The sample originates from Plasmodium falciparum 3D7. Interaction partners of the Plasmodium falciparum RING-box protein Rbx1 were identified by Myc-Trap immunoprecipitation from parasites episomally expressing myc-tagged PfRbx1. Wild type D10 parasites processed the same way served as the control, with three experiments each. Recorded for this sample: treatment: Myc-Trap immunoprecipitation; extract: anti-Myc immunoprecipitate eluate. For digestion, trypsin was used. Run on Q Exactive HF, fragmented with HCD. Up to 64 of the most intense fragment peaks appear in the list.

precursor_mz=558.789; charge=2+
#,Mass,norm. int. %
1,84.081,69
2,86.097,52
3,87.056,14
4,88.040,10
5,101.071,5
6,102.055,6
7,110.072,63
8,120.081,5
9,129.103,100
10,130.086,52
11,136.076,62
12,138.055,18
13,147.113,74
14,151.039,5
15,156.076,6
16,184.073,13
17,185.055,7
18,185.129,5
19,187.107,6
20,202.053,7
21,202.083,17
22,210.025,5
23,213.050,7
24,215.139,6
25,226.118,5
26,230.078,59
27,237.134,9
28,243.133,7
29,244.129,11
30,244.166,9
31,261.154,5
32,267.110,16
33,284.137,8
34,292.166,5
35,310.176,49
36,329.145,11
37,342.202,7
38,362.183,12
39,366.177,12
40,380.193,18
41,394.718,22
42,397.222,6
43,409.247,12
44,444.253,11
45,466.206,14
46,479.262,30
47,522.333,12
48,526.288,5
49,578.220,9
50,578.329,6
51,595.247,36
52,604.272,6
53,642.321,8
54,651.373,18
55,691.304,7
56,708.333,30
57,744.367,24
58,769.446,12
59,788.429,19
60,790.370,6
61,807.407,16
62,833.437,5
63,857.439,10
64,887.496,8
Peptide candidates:
1. NDVHEIVYK (99%)
PTMs: none
Elemental formula: C50H77N13O16
Calculated mass: 1115.5611 Da
Intensity explained: 83%
Protein match: Parasite-infected erythrocyte surface protein (PF3D7_0103900, Q8I2A1)
Position in protein: 125-133
Protein's organism: Plasmodium falciparum
Measured neutral mass: 1115.563 Da
Assignments:
84.081: imm K-NH3
86.097: imm L/I
87.056: a1
88.040: imm D
102.055: imm E
110.072: imm H
129.103: y1-H2O
130.086: y1-NH3
136.076: imm Y
147.113: y1
202.083: a2
213.050: b2-NH3
215.139: internal-EI-CO
230.078: b2
237.134: internal-VH
243.133: internal-EI
267.110: internal-HE
292.166: y2-H2O
310.176: y2
329.145: b3
342.202: internal-EIV
362.183: internal-HEI-H2O
366.177: internal-VHE
380.193: internal-HEI
394.718: y6(2+)
409.247: y3
444.253: y7(2+)
466.206: b4
479.262: internal-VHEI
522.333: y4
578.220: b5-NH3
595.247: b5
651.373: y5
691.304: b6-NH3
708.333: b6
788.429: y6
790.370: b7-NH3
807.407: b7
887.496: y7